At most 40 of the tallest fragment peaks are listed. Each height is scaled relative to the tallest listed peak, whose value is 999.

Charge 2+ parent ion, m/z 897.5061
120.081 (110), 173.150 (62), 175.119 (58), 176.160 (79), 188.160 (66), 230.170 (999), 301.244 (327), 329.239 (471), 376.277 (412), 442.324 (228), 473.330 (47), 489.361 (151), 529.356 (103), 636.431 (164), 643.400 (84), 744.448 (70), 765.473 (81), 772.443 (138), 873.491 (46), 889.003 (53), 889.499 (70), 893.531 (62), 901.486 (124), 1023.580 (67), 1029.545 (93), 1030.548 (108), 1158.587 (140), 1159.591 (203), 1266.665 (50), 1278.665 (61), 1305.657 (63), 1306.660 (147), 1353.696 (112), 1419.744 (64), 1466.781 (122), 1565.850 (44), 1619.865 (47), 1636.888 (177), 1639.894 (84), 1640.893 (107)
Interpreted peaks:
- imm. F, 120.081
- tag ion, 230.170
- a1, 301.244
- b1, 329.239
- y1, 376.277
- b2, 442.324
- y2, 489.361
- b3, 529.356
- y3, 636.431
- b4, 643.400
- a5, 744.448
- y4, 765.473
- b5, 772.443
- a6, 873.491
- prec-17^2, 889.003
- prec-17^2 isotope, 889.499
- y5, 893.531
- b6, 901.486
- b7, 1029.545
- b7 isotope, 1030.548
- b8, 1158.587
- b9, 1305.657
Candidates, best first: {"(+229.16)-VLSNEEQEFIK(+229.16)": "99%"}
Mods: a TMT 6/10/11-plex tag on the N-terminus and a TMT 6/10/11-plex tag on K11 | Mass error: -0.0 ppm | Matched intensity: 72% | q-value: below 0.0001 | Protein: NADH dehydrogenase [ubiquinone] 1 beta subcomplex subunit 4 (ND-B15, Q6IDF5) | Protein positions: 2-12 | Organism: Drosophila melanogaster | Observed mass: 1792.998 Da | Residues the ladder does not order: none

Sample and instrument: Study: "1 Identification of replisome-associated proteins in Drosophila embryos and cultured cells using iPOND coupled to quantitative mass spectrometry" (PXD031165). The sample was obtained from Drosophila melanogaster. iPOND (isolation of proteins on nascent DNA) coupled to TMT quantitative proteomics was used to identify replication fork-associated proteins in post-MZT Drosophila embryos and cultured S2 cells. EdU pulse-labelled samples were compared with thymidine chase controls across biological replicates multiplexed in one TMT experiment per system. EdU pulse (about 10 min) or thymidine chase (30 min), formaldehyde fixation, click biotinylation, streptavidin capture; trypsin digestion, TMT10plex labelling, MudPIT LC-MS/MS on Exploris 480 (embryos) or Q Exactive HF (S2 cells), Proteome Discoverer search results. Sample conditions: extract: iPOND streptavidin pull-down of EdU-labelled nascent chromatin; multiplexed conditions: EdU pulse and thymidine chase replicates. Digested with trypsin. Precursors were fragmented using HCD.